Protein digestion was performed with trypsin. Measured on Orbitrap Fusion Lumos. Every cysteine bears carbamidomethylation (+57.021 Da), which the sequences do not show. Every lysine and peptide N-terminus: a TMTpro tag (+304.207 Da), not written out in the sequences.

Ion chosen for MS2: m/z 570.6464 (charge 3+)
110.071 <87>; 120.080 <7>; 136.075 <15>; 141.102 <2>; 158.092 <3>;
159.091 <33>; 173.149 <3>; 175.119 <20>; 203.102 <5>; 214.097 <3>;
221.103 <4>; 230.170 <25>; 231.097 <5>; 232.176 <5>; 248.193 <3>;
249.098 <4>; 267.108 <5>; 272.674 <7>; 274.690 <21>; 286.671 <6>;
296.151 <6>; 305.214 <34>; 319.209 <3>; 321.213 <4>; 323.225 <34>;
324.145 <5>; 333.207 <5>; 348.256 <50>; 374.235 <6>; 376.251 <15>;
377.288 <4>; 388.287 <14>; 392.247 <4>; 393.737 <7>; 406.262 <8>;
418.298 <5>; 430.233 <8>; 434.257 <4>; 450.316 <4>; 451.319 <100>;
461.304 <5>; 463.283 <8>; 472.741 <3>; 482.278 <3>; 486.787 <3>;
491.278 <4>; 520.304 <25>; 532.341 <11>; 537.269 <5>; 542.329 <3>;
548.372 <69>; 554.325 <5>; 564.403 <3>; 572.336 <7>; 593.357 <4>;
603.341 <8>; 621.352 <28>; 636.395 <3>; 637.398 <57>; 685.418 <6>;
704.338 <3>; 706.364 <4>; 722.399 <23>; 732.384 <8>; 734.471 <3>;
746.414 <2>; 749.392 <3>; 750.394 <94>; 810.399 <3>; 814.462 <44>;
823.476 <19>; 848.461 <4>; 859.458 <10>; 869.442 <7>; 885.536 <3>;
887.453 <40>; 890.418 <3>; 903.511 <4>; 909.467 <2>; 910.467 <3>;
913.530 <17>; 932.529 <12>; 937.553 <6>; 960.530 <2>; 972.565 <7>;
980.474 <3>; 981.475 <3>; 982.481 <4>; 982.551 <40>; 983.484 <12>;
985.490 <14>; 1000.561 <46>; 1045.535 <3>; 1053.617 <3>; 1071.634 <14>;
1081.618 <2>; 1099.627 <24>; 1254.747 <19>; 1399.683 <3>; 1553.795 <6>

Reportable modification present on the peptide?
The answer is no.

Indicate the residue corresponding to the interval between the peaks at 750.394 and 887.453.
The match is histidine (H): gap 137.059, residue mass 137.059.

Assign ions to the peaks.
451.319 is y1+ | 637.398 is y2+ | 823.476 is y3+ | 960.530 is y4+ | 376.251 is b1+ | 463.283 is b2+ | 520.304 is b3+ | 621.352 is b4+ | 750.394 is b5+ | 887.453 is b6+ | 537.269 is b7++ | 603.341 is b4-H2O+ | 732.384 is b5-H2O+ | 869.442 is b6-H2O+ | 348.256 is a1+ | 593.357 is a4+ | 722.399 is a5+ | 859.458 is a6+ | 203.102 is internal TE-CO | 231.097 is internal TE | 249.098 is internal EH-H2O | 267.108 is internal EH | 296.151 is internal HW-CO | 324.145 is internal HW | 110.071 is H immonium | 159.091 is W immonium | 305.214 is cleaved tag

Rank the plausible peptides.
ASGTEHWWK
Assignment confidence: 99%
Other possibilities: none found